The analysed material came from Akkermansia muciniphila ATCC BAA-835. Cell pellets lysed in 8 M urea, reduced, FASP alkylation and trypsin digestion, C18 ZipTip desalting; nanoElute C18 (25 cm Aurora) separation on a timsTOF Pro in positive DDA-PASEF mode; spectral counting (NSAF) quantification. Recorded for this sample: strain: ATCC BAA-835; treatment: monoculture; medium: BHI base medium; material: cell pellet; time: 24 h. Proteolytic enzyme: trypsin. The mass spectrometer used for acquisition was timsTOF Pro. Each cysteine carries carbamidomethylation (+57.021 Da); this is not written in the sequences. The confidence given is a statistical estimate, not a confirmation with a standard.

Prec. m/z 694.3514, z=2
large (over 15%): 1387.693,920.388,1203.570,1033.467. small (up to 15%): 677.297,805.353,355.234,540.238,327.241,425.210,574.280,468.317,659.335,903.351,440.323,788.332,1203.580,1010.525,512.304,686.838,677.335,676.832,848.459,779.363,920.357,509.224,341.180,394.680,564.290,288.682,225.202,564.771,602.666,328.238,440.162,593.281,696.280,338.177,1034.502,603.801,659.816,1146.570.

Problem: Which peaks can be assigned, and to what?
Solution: 338.177: y2 +YR, 425.210: y3 +S, 540.238: y4 +D, 677.297: y5 +H, 805.353: y6 +Q, 920.388: y7 +D, 1033.467: y8 +I, 1146.570: y9 +L, 1203.580: y10 +G, 355.234: b4, 468.317: b5 +I, 848.459: b8 +DQH, 788.332: y6-17, 903.351: y7-17, 564.771: y9-18(2+), 593.281: y10-18(2+), 327.241: a4, 440.323: a5, 1387.693: parent

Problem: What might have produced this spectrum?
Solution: ALGLIDQHDSYR
Confidence: very strong, 99%

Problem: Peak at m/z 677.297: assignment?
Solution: You are looking at y5 at m/z 677.297, which corresponds to the last 5 residues (HDSYR), charge 1+.

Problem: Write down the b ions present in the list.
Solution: b4, b5 and b8.

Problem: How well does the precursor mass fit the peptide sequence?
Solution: The theoretical m/z is 694.3519, which gives an error of -0.7 ppm.